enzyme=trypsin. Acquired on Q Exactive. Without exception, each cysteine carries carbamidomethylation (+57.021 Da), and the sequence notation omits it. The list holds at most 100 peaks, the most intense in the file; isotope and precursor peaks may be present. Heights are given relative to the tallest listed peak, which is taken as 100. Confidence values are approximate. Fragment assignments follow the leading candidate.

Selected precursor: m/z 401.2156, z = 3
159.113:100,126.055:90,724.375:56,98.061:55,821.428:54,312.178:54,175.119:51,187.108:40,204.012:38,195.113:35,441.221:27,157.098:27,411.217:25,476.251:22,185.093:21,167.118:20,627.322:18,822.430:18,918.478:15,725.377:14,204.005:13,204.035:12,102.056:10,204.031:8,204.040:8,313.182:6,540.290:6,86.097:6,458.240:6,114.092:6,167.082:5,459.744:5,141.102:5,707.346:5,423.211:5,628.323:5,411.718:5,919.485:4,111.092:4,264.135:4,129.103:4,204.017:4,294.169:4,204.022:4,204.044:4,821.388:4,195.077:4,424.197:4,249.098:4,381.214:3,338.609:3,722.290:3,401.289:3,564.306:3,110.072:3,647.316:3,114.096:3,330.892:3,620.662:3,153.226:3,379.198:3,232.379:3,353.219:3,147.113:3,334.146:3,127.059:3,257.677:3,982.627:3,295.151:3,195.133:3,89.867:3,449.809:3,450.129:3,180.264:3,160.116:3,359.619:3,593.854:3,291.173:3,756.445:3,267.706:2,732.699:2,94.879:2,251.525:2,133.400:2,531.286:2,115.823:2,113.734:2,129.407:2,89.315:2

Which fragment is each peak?
159.113 a2, 724.375 y6, 821.428 y7, 312.178 y2, 175.119 y1, 187.108 b2, 195.113 int(PP), 441.221 y3, 157.098 int(SP-CO), 411.217 y7 2+, 476.251 int(PPPPS), 185.093 int(SP), 167.118 int(PP-CO), 627.322 y5, 822.430 y7 iso1, 918.478 y8, 725.377 y6 iso1, 102.056 immonium E, 313.182 y2 iso1, 540.290 y4, 167.082 int(SP-H2O), 459.744 y8 2+, 707.346 y6-NH3, 423.211 y3-H2O, 628.323 y5 iso1, 411.718 y7 2+ iso1, 919.485 y8 iso1, 294.169 y2-H2O, 424.197 y3-NH3, 381.214 b4, 110.072 immonium H, 647.316 int(PPSVEH), 379.198 int(SPPP), 353.219 a4, 295.151 y2-NH3, 160.116 a2 iso1

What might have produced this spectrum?
VSPPPPSVEHR [confident]

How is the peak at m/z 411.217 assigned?
mz=411.217; ion=y7 2+; description=the last 7 residues (PPSVEHR), charge 2+